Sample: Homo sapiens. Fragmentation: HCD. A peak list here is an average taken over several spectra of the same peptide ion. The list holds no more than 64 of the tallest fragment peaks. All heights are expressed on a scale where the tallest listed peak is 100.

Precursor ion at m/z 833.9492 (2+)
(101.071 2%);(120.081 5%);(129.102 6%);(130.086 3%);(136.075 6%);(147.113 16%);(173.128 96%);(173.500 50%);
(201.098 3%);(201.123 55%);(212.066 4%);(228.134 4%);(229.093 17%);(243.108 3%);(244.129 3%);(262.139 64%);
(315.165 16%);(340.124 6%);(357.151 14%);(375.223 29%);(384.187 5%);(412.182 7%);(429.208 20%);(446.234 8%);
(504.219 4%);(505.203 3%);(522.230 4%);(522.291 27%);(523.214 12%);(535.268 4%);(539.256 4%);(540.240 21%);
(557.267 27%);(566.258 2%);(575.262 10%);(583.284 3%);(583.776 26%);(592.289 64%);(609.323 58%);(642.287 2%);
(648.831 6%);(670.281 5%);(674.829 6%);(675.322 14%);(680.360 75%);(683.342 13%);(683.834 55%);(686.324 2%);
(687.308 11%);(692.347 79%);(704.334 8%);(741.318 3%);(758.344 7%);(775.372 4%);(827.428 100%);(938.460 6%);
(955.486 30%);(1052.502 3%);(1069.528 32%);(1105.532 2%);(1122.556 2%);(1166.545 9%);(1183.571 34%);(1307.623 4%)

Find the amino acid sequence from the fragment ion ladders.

The precursor ion at m/z 833.9492 carries charge 2+, so its neutral mass is 1665.884 Da.

y ions, from the C-terminus, starting at water plus a proton (19.018):
y1 147.113: +128.095 = K
y2 262.139: +115.026 = D
y3 375.223: +113.084 = L/I
y4 522.291: +147.068 = F
y5 609.323: +87.032 = S
y6 680.360: +71.037 = A
y7 827.428: +147.068 = F
y8 955.486: +128.058 = Q
y9 1069.528: +114.042 = N
y10 1183.571: +114.043 = N
Gap between the last y ion and the whole peptide (MH+): 483.32 = unidentified residues

From these steps alone: (483.32 Da)NNQFASFLDK. L stands for leucine or isoleucine, which have the same mass.

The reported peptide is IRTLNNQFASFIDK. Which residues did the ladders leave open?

The gap of 483.32 is IRTL, calculated 483.317.
Whole peptide: calculated 1665.884 Da, measured 1665.884.

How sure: 0.99
Ions assigned: 101.071 = Q immonium; 120.081 = F immonium; 129.102 = y1-H2O; 130.086 = y1-NH3; 147.113 = y1; 201.098 = int NN-CO; 228.134 = int LN; 229.093 = int NN; 243.108 = int NQ; 244.129 = y2-H2O; 262.139 = y2; 357.151 = int NNQ; 375.223 = y3; 504.219 = int NNQF; 522.291 = y4; 535.268 = y9++; 583.284 = y10-H2O++; 583.776 = y10-NH3++; 592.289 = y10++; 609.323 = y5; 648.831 = y11++; 680.360 = y6; 827.428 = y7; 938.460 = y8-NH3; 955.486 = y8; 1052.502 = y9-NH3; 1069.528 = y9; 1166.545 = y10-NH3; 1183.571 = y10